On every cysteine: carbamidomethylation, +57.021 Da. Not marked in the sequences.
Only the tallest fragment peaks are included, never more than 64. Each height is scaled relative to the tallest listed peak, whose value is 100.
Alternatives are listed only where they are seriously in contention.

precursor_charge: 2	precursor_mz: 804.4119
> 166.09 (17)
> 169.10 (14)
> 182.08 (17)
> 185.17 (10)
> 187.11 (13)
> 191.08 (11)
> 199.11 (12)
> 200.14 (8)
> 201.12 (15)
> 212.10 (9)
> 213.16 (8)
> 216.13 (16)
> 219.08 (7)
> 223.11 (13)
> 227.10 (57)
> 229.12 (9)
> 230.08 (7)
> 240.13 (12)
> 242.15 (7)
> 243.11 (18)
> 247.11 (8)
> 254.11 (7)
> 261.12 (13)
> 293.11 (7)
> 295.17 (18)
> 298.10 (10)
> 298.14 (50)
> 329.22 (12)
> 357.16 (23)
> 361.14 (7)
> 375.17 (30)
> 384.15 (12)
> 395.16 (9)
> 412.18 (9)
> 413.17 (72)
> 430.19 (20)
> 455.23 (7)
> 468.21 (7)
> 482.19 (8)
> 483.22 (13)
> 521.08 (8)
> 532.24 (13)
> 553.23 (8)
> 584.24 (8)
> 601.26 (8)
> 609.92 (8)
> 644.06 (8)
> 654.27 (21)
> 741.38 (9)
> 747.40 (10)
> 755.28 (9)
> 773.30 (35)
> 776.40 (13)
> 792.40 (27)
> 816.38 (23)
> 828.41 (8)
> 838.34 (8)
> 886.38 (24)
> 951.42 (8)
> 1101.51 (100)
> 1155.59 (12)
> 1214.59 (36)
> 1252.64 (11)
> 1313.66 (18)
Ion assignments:
mz,ion
182.08,y1
295.17,y2
216.13,b2
329.22,b3
741.38,b7
828.41,b8
1101.51,b11
1214.59,b12
1313.66,b13
199.11,b2-17
298.14,internal-PAE
361.14,internal-DSSA
413.17,internal-PAED
Sequence: SKLPAEDSSADIVIY [very strong, 99%]
Molecular formula: C71H114N16O26
Theoretical neutral mass: 1606.8090 Da
Error: +0.1 ppm
Cleavages seen: 8 of 14
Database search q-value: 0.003
From protein: Ribosomal RNA-processing protein 8 (rrp-8, O44410)
Residues: 238-252
Measured neutral mass: 1606.809 Da
Peptide ends: one end was not made by the enzyme
Residues the ladder does not order: S1-K2, P4-D7, S9-D11

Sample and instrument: Sample origin: Caenorhabditis elegans. Cleaved with chymotrypsin.